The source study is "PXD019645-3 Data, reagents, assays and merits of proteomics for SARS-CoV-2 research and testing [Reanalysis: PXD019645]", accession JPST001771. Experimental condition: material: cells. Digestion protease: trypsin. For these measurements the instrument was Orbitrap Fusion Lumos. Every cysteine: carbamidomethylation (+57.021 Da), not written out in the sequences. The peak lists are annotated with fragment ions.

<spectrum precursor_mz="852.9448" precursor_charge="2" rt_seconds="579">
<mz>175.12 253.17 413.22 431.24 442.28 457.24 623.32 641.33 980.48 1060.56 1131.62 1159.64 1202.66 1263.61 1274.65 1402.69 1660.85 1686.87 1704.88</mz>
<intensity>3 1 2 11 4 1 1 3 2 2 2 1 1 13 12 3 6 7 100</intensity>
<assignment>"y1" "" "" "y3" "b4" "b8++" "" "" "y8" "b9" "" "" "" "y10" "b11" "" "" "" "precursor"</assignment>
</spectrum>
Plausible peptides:
1. ATIRPWSTFVDQQR - high
PTMs: none; Molecular formula: C76H117N23O22; Monoisotopic mass: 1703.8744 Da; Mass error: +0.4 ppm; Share of listed intensity explained: 84%; Bonds covered: 6 of 13; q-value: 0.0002; Precursor neutral mass: 1703.875 Da; Order not fixed by the main ion series: A1-R4, P5-W6, S7-T8, V10-D11